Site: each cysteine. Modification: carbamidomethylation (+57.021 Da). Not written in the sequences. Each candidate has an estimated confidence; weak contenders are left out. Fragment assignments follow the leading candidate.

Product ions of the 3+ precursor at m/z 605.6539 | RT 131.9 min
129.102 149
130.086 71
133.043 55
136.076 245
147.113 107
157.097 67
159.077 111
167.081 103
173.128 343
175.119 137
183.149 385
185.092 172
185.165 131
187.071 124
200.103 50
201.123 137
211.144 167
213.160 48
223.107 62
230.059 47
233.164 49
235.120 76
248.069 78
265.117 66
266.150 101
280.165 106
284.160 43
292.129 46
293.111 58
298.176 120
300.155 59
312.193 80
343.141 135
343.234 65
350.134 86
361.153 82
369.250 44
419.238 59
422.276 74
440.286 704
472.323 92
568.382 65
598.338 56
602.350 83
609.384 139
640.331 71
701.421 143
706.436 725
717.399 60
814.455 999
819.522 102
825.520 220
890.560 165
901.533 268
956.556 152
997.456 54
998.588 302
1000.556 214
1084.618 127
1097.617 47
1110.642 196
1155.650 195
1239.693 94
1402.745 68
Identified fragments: 129.102 [y1-18], 130.086 [y1-17], 133.043 [immonium C(cam)], 147.113 [y1], 159.077 [a2], 187.071 [b2], 200.103 [internal-AGA], 300.155 [b3], 343.141 [internal-ICS-18], 343.234 [y3], 361.153 [internal-ICS], 422.276 [y4-18], 440.286 [y4], 568.382 [y5], 825.520 [y8], 956.556 [y9], 1084.618 [y11], 1155.650 [y12]
Leading candidate: DAICSIAGAMGSLKPPVK [almost certain, 99%]
Calculated mass: 1813.9430 Da; Precursor error: -1.7 ppm; Backbone bonds with an ion: 10 of 17

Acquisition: Biological source: Schistosoma mansoni. Digestion was done with trypsin.